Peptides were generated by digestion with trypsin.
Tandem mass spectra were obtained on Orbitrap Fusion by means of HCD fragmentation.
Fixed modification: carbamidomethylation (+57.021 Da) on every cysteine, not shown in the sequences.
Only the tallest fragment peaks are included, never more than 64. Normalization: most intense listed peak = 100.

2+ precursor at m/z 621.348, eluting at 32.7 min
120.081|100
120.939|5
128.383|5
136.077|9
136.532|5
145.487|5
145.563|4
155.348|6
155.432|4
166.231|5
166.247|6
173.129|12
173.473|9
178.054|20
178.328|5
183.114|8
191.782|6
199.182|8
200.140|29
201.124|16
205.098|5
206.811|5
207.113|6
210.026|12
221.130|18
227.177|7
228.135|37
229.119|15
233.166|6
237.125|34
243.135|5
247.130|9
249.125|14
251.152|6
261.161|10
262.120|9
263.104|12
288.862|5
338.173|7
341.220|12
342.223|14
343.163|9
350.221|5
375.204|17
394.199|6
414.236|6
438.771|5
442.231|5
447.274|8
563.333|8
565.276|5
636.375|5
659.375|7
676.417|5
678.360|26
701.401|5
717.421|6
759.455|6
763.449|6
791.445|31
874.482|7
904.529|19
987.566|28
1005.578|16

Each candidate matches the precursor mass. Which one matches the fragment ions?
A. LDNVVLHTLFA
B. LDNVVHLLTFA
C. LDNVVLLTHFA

B, LDNVVHLLTFA. b and y ions with a match: 7 for A, 10 for B and 6 for C.

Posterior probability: 99%
Assignments:
120.081 → Imm-F
199.182 → internal-LL-CO
201.124 → a2
221.130 → internal-TF-CO
227.177 → internal-LL
229.119 → b2
237.125 → y2
249.125 → internal-TF
251.152 → internal-HL
338.173 → y3
343.163 → b3
350.221 → internal-VHL
414.236 → a4
442.231 → b4
678.360 → b6
701.401 → y6
763.449 → a7
791.445 → b7
904.529 → b8
987.566 → b9-H2O
1005.578 → b9